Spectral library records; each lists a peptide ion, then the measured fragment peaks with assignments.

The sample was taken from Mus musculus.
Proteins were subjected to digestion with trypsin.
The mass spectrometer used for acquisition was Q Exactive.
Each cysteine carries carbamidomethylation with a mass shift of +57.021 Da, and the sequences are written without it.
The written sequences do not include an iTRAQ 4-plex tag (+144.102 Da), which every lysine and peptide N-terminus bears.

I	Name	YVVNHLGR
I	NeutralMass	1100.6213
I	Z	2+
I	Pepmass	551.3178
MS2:
957.5260 [999]
794.4640 [477] y7
695.3950 [327] y6
175.1190 [305] y1
308.1730 [244] b1
596.3270 [202] y5
145.1080 [186] whole tag
620.3530 [183] b4
407.2410 [125] b2
839.5120 [117]
110.0710 [115] imm. H
420.2590 [108]
940.5020 [98]
482.2830 [94] y4
506.3090 [82] b3
379.2090 [81] b5(2+)
291.2140 [76]
756.4750 [76]
232.1400 [73] y2
278.1580 [72]
257.1610 [72]
570.3740 [68]
422.2510 [68]
534.3120 [68]
133.0610 [65]
579.3000 [65] y5-NH3
252.1090 [64] NH internal
959.5170 [64]
280.1770 [64] a1
345.2250 [63] y3
361.1820 [58]
613.3100 [57]
158.0920 [57] y1-NH3
542.8050 [57] parent-NH3(2+)
277.1550 [56]
351.1770 [50] VNH internal
757.4120 [50] b5
378.7400 [49]
726.3940 [44]
588.3860 [42]
585.3140 [42]
251.1500 [40] HL internal
777.4400 [40] y7-NH3
421.2270 [39]
465.2570 [39] y4-NH3
464.2610 [38] b7(2+)
450.2460 [36] VVNH internal
249.1600 [35]
678.3680 [34] y6-NH3
365.1900 [33]
775.3950 [33]
897.4940 [33]
729.4170 [32] a5
676.3270 [32]
187.1440 [30]
888.4760 [29]
329.2250 [28]
563.3300 [27]
857.5230 [26]
136.0760 [25] imm. Y
813.4930 [24]
533.2880 [24]
145.1140 [23]
112.0870 [22] imm. R-NH3
518.7720 [22]
263.1390 [21]
887.5340 [21]
939.5180 [20]
365.2170 [20]
246.1450 [20]
223.1550 [19] HL-CO internal
334.2160 [19]
364.7430 [19]
783.4150 [19]
829.5280 [19]
215.1390 [19]
328.1980 [18] y3-NH3
892.4320 [18]
754.4650 [18]
406.2620 [18]
478.3150 [17] a3
728.4800 [17]
235.0830 [17]
592.3580 [17] a4
393.2020 [17]
578.3230 [16]
188.1510 [16]
274.1870 [16]
142.0980 [16]
215.1140 [16] y2-NH3
560.3880 [16]
542.3120 [15] parent-H2O(2+)
698.3990 [15]
224.1150 [15] NH-CO internal
447.2440 [15]
706.3640 [15]
837.5060 [14]
201.1390 [14]
120.0810 [14]
285.6900 [14]
//
Estimated confidence: 99%

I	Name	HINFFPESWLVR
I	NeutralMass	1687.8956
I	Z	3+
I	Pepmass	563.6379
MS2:
120.0810 [999] imm. F
886.4780 [694] y7
827.5140 [542]
509.2950 [392] b3
656.3640 [365] b4
660.3830 [320] y5
175.1190 [241] y1
631.3920 [228]
789.4260 [210] y6
291.2150 [209]
143.1180 [194]
628.3700 [192] a4
255.1510 [192] b3(2+)
101.0710 [140]
145.1090 [132] whole tag
477.2890 [132]
136.0760 [125]
282.1680 [116] b1
159.0920 [107] imm. W
395.2520 [97] b2
227.1030 [96] PE internal
199.1080 [94] PE-CO internal
629.3300 [88]
171.1130 [85]
388.2680 [82]
110.0710 [78] imm. H
573.3500 [70] y4
169.1340 [70]
314.1340 [69] PES internal
783.3790 [67]
183.1490 [67]
274.1180 [66] SW internal
211.1440 [63]
314.6880 [62]
387.2710 [56] y3
475.2420 [54]
310.2120 [52]
803.4320 [51] b5
438.2830 [49]
421.2550 [49]
869.4540 [48] y7-NH3
771.4130 [48] y6-H2O
469.2850 [48]
197.1290 [47]
316.2000 [47]
614.3660 [44]
514.2990 [43]
684.3110 [41]
306.1750 [40]
159.1130 [40]
730.4630 [40]
646.3670 [40]
728.4040 [40]
288.2030 [40]
443.7420 [39] y7(2+)
535.3400 [38]
868.4700 [38] y7-H2O
328.6850 [37] b4(2+)
158.0920 [37] y1-NH3
102.0550 [36] imm. E
500.2140 [35] PESW internal
274.1870 [34] y2
229.1000 [33]
648.3300 [33]
938.5480 [33]
228.1820 [32]
130.0650 [32]
385.1510 [31]
179.0650 [31]
208.1080 [31]
500.2950 [31]
257.1610 [31] y2-NH3
387.2020 [31] SWL internal
550.8210 [30]
640.3590 [30]
270.1450 [30]
585.2980 [30]
322.1870 [29]
493.2530 [29]
386.2520 [29]
301.1990 [28]
183.1130 [28]
402.2470 [28]
775.4400 [28] a5
305.1590 [27]
371.2470 [27]
481.3000 [26] a3
647.3250 [26]
370.2440 [26] y3-NH3
241.1540 [26]
299.1710 [26]
472.2190 [26]
246.1240 [25] SW-CO internal
201.1230 [25]
213.0870 [25]
258.1930 [25]
857.4530 [25]
327.1290 [25]
482.2020 [25]
259.1530 [24]
//
Estimated confidence: 99%

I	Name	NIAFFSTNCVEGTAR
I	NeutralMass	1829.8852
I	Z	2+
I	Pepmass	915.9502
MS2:
259.1520 [999] b1
443.2730 [621] b3
372.2360 [440] b2
404.2250 [332] y4
175.1190 [225] y1
1241.5570 [218] y11
1094.4890 [215] y10
344.2410 [204] a2
145.1080 [193] whole tag
1388.6240 [167] y12
590.3420 [160] b4
231.1570 [129] a1
1459.6620 [113] y13
562.3470 [89] a4
1007.4580 [88] y9
371.2530 [81]
415.2780 [81] a3
906.4100 [74] y8
1686.7920 [73]
120.0810 [67] imm. F
533.2670 [64] y5
147.1020 [62]
246.1560 [61] y2
158.0920 [60] y1-NH3
632.3360 [57] y6
229.1290 [48] y2-NH3
516.2390 [48] y5-NH3
275.0800 [48] NC internal
792.3680 [47] y7
1572.7510 [45] y14
889.3830 [44] y8-NH3
463.1610 [36] STNC internal
737.4150 [35] b5
387.1980 [34] y4-NH3
374.1500 [33] NCV internal
376.1270 [32] TNC internal
285.1190 [32] STN-H2O internal
389.1490 [32] CVE internal
299.1710 [29]
260.1060 [28] CV internal
112.0870 [27] imm. R-NH3
228.1340 [27]
232.1110 [26] CV-CO internal
162.1340 [26]
1197.5341 [25]
1076.4800 [25] y10-H2O
327.2150 [23]
295.1420 [23] FF internal
291.2150 [22]
1224.5350 [22] y11-NH3
191.1170 [22] AF-CO internal
372.1510 [21]
471.2200 [21]
1050.4620 [21]
320.1560 [21]
398.2520 [20]
369.1860 [20]
219.1120 [20] AF internal
426.2450 [20] b3-NH3
709.4150 [20] a5
360.1980 [20]
133.0430 [19] imm. C(cam)
450.1980 [19] FSTN internal
366.1790 [19] AFF internal
136.0750 [19]
806.4310 [19] b6-H2O
267.1490 [18] FF-CO internal
1223.5470 [18] y11-H2O
1370.6169 [18] y12-H2O
347.2030 [18] y3
1077.4680 [18] y10-NH3
303.1290 [18] STN internal
270.1080 [17]
498.2300 [17]
104.1110 [17]
131.0700 [17]
214.1310 [16]
235.1070 [16] FS internal
200.1390 [16]
283.1390 [16]
775.3440 [15] y7-NH3
330.1770 [15] y3-NH3
392.2620 [15]
341.1450 [15]
610.2240 [15]
1442.6541 [15] y13-H2O M+1
260.1360 [15]
386.2150 [14] y4-H2O
1344.5959 [14]
216.0980 [14] TN internal
503.1930 [14] NCVE internal
212.1030 [13]
110.0710 [13]
173.0920 [13] TA internal
132.0760 [13]
313.1490 [12]
426.1980 [12]
1699.7540 [12]
519.2210 [12]
1441.6450 [12] y13-H2O
//
Estimated confidence: 99%

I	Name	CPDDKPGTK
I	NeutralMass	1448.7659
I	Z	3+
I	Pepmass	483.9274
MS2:
409.7700 [999] y5(2+)
546.3370 [865] y4
291.2150 [697] y1
390.2830 [672]
145.1090 [583] whole tag
822.4330 [487]
573.3250 [466] y8(2+)
277.1450 [438] a1
305.1400 [393] b1
577.2590 [356]
653.3390 [264]
823.4230 [238]
693.3900 [222]
467.2830 [208] y6(2+)
449.2850 [193] y3
228.1820 [170]
674.4330 [162]
110.0710 [144]
246.1570 [139]
175.1190 [139]
632.2480 [133] b4
274.1520 [130]
163.1190 [128]
1001.5420 [127]
804.4230 [122]
600.3120 [116] PDDK internal
1161.5730 [106]
572.3200 [104]
392.2620 [99] y2
474.7670 [95]
388.2310 [92]
760.3440 [91]
409.2700 [90]
724.3430 [79]
429.2310 [78]
592.3440 [78]
524.7980 [75] y7(2+)
789.4610 [72]
244.1780 [71]
644.8290 [67]
528.3280 [66] y4-H2O
232.1400 [65]
288.2090 [65]
178.2100 [64]
452.7250 [64] b5(2+)
301.1990 [62]
370.2560 [62]
818.5370 [62] y5
595.2990 [61]
408.7670 [56]
505.3100 [53]
435.2710 [52]
378.2450 [49]
136.0620 [47]
531.2520 [47]
400.7650 [46] y5-H2O(2+)
517.2190 [45] b3
101.0870 [44]
1163.5780 [42]
258.0900 [42]
328.1140 [42] PDD internal
826.3710 [40]
143.1020 [40]
444.2230 [39]
388.2660 [39]
559.2490 [38]
694.3350 [37]
360.2380 [37]
375.2010 [37]
402.2360 [37]
513.2770 [36]
706.3330 [36]
488.1450 [35]
373.2200 [34]
359.2020 [34]
129.1020 [34]
309.1940 [33]
162.1340 [33]
723.3650 [33]
385.9560 [32]
143.1080 [32]
462.2330 [32]
644.3300 [31]
598.8240 [31]
489.6990 [31]
420.2580 [30]
347.2050 [30]
721.4770 [30]
718.3370 [29]
371.2030 [28]
442.2450 [28]
663.3820 [28]
451.2560 [27]
426.1090 [26]
313.2410 [26]
133.0430 [26] imm. C(cam)
433.0510 [25]
347.4140 [25]
156.9700 [25]
286.1020 [25]
//
Estimated confidence: 99%

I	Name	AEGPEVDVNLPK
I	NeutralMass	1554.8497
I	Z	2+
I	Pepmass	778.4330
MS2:
388.2670 [999] y2
291.2140 [269] y1
842.4010 [219] b7
628.3050 [175] b5
145.1090 [167] whole tag
519.2900 [103]
501.2780 [102]
402.2100 [99] b3
1312.6620 [86]
727.3750 [80] b6
136.0760 [77]
175.1190 [76]
216.1450 [76] b1
406.2050 [75]
1055.5170 [74] b9
345.1880 [71] b2
728.8880 [70]
491.2940 [65]
110.0710 [61]
501.3500 [60] y3
388.1960 [59]
227.1030 [56] PE internal
317.1950 [52] a2
941.4700 [52] b8
618.3580 [52]
459.3070 [52]
301.1990 [50]
149.6220 [50]
188.1500 [49] a1
615.3930 [47] y4
600.3090 [43] a5
714.3870 [42]
714.4560 [42] y5
441.1970 [42] PEVD internal
451.2440 [39]
228.1830 [38]
163.1190 [36]
750.4470 [35]
149.6450 [33]
687.3800 [33]
232.1410 [32]
370.2560 [31] y2-H2O
326.1700 [31] PEV internal
937.4980 [29]
850.4630 [29]
149.6120 [29]
829.4890 [29] y6
329.1450 [28] DVN internal
284.1240 [28] EGP internal
553.8490 [27]
824.3990 [27] b7-H2O
261.1230 [26]
178.2100 [26]
169.0970 [26]
202.1300 [24]
413.2630 [24]
378.2130 [23]
564.3300 [22]
278.1740 [21]
1168.6010 [21] b10
395.1560 [21]
878.4120 [20]
120.0800 [19]
498.2200 [19]
274.1430 [19]
965.5130 [18]
705.3890 [18]
537.2410 [18]
315.2160 [18]
215.1020 [17] VD internal
386.2620 [17]
1411.7620 [17]
494.2240 [17]
841.4020 [16]
348.1550 [16]
423.1890 [16]
207.1370 [16]
246.1930 [16]
441.2930 [16]
1154.6500 [16] y9
376.1950 [16]
312.1570 [16]
233.1280 [16]
295.1320 [16]
181.0970 [16]
473.2830 [16]
383.1910 [16] GPEV internal
392.1640 [16]
880.4250 [15]
319.1730 [15]
1412.7480 [15]
447.2500 [15]
1295.6281 [14]
155.0810 [14] GP internal
149.6550 [14]
158.0920 [14]
489.2800 [14]
436.2440 [14]
149.6020 [14]
590.3470 [14]
//
Estimated confidence: 99%